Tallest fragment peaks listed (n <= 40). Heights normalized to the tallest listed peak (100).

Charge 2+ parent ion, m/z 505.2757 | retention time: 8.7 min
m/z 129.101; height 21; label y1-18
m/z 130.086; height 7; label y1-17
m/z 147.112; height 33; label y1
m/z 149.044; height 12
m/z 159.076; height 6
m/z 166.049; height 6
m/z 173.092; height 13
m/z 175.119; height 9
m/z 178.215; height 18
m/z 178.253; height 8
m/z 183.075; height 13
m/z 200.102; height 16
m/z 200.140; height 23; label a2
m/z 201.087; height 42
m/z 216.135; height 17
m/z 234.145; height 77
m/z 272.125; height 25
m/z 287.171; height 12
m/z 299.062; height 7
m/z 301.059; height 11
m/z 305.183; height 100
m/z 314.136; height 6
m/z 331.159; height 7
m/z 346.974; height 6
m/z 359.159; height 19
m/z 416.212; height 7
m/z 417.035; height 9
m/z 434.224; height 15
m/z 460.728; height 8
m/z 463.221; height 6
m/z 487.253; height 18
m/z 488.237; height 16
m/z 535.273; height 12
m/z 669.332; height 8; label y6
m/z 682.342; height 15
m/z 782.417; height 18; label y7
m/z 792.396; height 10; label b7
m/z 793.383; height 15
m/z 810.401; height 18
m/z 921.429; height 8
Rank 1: NLIENHAAK, 90%
Mods: none
Elemental formula: C43H72N14O14
Error: +1.6 ppm
Share of listed intensity explained: 17%
Cleavages seen: 4 of 8
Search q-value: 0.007
Residues whose order the peaks leave open: N1-L2, E4-A7
Likely interfering peptide: AQQFTESAK, charge 2, m/z 505.25; its peaks: 200.102 b2, 305.183 y3, 434.224 y4, 535.273 y5, 682.342 y6, 810.401 y7

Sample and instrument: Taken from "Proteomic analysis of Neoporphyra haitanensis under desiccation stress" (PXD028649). The sample was taken from Pyropia haitanensis. The sample: material: thalli; treatment: hydrated (control). Enzyme: trypsin. Instrument: Orbitrap Fusion Lumos (fragmentation by HCD).